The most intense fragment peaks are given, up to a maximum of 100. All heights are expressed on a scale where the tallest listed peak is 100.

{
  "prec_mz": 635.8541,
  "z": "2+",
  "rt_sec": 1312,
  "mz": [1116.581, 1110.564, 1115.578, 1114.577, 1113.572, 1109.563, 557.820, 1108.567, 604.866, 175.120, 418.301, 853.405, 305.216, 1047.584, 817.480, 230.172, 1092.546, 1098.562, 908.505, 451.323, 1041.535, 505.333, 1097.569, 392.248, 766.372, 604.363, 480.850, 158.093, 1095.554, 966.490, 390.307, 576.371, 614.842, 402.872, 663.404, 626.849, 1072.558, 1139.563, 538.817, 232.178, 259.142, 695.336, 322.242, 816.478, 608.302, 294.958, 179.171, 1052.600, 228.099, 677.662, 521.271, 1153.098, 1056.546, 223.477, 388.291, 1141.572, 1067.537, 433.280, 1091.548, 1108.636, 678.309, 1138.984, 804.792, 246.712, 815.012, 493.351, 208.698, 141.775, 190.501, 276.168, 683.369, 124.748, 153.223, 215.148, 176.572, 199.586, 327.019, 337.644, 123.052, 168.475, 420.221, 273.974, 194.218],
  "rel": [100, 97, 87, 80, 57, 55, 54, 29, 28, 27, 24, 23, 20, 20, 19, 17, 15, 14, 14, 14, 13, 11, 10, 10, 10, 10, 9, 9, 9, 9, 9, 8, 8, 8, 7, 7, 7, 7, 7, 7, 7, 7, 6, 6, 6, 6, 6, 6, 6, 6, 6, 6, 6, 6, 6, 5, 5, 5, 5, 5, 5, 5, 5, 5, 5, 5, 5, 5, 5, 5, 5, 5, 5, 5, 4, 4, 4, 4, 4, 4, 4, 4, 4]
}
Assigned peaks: y1 175.120, y2 276.168, y4 420.221, y5 521.271, y6 608.302, y7 695.336, y8 766.372, y9 853.405, b1 418.301, b2 505.333, b3 576.371, b4 663.404, b7 908.505, y1-17 158.093, y2-17 259.142, y7-17 678.309, a1 390.307, parent-18^2+ 626.849, whole tag 305.216
Likeliest peptide: [+304.2071]-LSASSTGSTR
Confidence in the match: confident
Formula: C45[13C]7H92N14[15N]2O20 | Calculated monoisotopic mass: 1269.6849 Da | Error: +6.9 ppm | Share of listed intensity explained: 18% | Bond coverage: 9 of 9 | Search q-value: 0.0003 | From protein: Breast cancer anti-estrogen resistance protein 1 (Bcar1, Q61140) | Residues: 431-440

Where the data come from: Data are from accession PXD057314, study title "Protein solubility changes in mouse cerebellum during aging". Organism: Mus musculus. Conditions of this sample: run type: fraction series; material: cerebellum; fraction: 64. Proteins were cut into peptides with trypsin. Setup: Orbitrap Exploris 480, HCD.